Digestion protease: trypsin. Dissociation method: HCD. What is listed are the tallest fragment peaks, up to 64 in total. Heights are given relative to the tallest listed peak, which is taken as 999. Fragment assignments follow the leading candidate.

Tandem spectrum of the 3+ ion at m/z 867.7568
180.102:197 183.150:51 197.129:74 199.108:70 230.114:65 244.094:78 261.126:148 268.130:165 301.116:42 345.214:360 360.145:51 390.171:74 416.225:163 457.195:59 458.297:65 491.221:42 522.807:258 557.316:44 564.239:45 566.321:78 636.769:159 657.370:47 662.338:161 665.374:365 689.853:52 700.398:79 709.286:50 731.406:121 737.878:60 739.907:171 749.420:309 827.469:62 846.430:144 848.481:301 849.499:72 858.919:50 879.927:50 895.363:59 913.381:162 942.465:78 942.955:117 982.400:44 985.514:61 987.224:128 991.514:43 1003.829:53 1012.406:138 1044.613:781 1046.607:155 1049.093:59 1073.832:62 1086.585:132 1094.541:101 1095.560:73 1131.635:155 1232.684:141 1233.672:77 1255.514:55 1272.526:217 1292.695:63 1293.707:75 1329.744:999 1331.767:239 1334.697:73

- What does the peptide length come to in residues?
  Residues: 24.

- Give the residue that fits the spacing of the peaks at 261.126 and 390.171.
  Gap: 129.045 | Match: glutamate (E) | Residue mass: 129.043

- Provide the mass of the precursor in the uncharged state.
  2600.249 Da = 3 × (m/z − 1.00728).

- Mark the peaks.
  - y12, 1329.744
- y9, 1044.613
- y12²⁺, 665.374
- y3, 345.214
- y6, 749.420
- y7, 848.481
- y9²⁺, 522.807
- b12, 1272.526
- b8, 913.381
- y10, 1131.635
- b2, 261.126
- precursor-CH4SO³⁺, 846.430
- y11, 1232.684
- y6-H2O, 731.406
- internal-PVVYQL, 700.398
- y10²⁺, 566.321
- b2-CH4SO, 197.129
- b3, 390.171
- internal-PT, 199.108
- y4, 458.297
- b8-H2O, 895.363
- b12-NH3, 1255.514
- b6, 709.286
- b9-H2O, 982.400
- y10-H2O²⁺, 557.316
- b4, 491.221

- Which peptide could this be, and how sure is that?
  LM[+15.9949]ETSMGFSSNAPTSPVVYQLPTK - 99%

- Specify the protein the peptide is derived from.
  MAX gene-associated protein (MGA, Q8IWI9), residues 837 to 860.